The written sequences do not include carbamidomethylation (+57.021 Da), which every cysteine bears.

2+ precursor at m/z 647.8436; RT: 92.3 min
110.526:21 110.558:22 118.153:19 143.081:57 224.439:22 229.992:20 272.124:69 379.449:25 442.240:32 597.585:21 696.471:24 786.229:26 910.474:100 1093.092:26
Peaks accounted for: {"910.474": "y7", "143.081": "b2 +AA", "272.124": "b3 +E"}
Proposed peptide: AAEIPIQSFYR [90%]
Modifications: none
Precursor mass error: +0.7 ppm
Bond coverage: 3 of 10
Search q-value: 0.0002
Measured neutral mass: 1293.673 Da
Order taken from the database: P5-R11

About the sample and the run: The biological source of the sample is Sparus aurata. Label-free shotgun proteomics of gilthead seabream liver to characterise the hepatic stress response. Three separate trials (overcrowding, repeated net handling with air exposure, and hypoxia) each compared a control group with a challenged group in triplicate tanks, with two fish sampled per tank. Proteins were cut into peptides with trypsin. The data come from Q Exactive.